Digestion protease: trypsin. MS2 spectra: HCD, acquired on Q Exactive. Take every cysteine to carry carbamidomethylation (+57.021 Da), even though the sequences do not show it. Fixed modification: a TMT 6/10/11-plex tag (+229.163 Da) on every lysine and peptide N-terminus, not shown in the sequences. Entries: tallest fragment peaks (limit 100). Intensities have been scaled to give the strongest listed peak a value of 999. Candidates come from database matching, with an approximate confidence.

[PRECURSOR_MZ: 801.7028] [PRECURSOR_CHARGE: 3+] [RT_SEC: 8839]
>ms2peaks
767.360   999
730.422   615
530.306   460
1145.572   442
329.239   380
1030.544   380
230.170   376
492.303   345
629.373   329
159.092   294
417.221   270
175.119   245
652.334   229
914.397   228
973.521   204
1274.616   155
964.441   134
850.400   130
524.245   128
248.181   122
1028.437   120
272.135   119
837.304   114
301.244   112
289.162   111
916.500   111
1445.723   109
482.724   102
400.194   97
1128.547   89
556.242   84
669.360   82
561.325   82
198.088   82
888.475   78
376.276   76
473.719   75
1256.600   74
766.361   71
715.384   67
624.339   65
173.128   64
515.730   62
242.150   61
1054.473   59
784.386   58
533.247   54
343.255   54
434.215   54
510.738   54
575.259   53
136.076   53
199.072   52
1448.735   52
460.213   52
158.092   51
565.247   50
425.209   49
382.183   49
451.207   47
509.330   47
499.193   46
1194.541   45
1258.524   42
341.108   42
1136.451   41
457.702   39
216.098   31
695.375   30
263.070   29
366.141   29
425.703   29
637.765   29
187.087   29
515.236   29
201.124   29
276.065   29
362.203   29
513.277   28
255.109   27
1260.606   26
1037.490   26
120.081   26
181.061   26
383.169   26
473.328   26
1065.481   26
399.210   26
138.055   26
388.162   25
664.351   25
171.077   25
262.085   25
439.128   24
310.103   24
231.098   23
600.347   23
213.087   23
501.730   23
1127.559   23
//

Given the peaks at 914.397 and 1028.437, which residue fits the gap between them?
Delta = 114.040; match: asparagine (N) (residue mass 114.043).

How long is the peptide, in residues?
It has 18 residues.

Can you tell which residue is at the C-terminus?
Arginine, i.e. R.

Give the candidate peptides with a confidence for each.
VYCDM(ox)NTEN(deam)GGWTVIQNR
How sure: almost certain

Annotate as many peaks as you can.
767.360 (b4), 730.422 (y6), 530.306 (y4), 1145.572 (y10), 329.239 (b1), 1030.544 (y9), 230.170 (intact tag), 492.303 (b2), 629.373 (y5), 159.092 (imm. W), 417.221 (y3), 175.119 (y1), 652.334 (b3), 914.397 (b5), 973.521 (y8), 1274.616 (y11), 964.441 (b6-64), 850.400 (b5-64), 1028.437 (b6), 272.135 (y2-17), 301.244 (a1), 289.162 (y2), 916.500 (y7), 400.194 (y3-17), 1128.547 (y10-17), 198.088 (internal-NT-18), 1256.600 (y11-18), 624.339 (a3), 173.128 (internal-TV-28), 242.150 (internal-IQ), 136.076 (imm. Y), 158.092 (y1-17), 1258.524 (b8), 216.098 (internal-NT), 263.070 (internal-DM(ox)), 201.124 (internal-TV), 276.065 (internal-CD), 513.277 (y4-17), 1065.481 (b7-64), 399.210 (y3-18), 262.085 (internal-M(ox)N), 439.128 (internal-YCD), 231.098 (internal-TE), 213.087 (internal-TE-18), 1127.559 (y10-18)

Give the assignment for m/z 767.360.
m/z 767.360 = b4; the first 4 residues (VYCD), charge 1+.